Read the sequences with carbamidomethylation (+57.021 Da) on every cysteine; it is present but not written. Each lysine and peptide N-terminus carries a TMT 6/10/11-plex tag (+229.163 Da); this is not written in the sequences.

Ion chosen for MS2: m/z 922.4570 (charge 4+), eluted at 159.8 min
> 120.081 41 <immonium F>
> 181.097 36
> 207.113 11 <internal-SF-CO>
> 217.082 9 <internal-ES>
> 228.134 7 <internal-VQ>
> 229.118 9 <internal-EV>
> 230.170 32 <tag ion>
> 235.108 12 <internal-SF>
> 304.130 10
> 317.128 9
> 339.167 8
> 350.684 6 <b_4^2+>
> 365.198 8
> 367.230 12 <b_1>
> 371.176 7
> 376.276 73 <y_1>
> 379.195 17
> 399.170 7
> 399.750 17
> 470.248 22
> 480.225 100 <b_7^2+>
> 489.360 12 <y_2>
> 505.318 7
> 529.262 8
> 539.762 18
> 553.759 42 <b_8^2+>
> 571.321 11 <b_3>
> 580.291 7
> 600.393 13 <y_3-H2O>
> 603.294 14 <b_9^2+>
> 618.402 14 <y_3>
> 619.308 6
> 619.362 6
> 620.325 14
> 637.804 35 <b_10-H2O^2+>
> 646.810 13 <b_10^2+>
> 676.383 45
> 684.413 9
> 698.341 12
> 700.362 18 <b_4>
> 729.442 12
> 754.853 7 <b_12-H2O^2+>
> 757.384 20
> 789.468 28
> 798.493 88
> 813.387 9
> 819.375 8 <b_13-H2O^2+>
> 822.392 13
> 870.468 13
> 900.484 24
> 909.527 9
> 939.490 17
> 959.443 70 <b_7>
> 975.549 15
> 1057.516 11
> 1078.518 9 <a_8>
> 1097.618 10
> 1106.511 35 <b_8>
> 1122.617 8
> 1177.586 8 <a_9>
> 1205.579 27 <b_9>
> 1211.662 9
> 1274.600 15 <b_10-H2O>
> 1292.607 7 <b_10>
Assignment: HGFESGDFVSFSEVQGM(ox)VELNGNQPMEIK, 50%; or HGFESGDFVSFSEVQGMVELNGNQPM(ox)EIK, 40%
Protein: Ubiquitin-like modifier-activating enzyme 1 (UBA1, P22314)
Location: 240-268
Measured neutral mass: 3685.799 Da

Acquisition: Organism of origin: Homo sapiens. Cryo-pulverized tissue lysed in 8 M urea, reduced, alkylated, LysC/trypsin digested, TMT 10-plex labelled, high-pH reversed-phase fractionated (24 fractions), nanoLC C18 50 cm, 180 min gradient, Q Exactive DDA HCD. Experimental condition: material: lung tissue; clinical group: never-smoker lung adenocarcinoma without EGFR or ALK alteration; extract: tryptic peptides, high-pH reversed-phase fraction, global proteome; fraction: 11. Protease for the digest: trypsin. The instrument in this experiment was Q Exactive; ions were fragmented by HCD.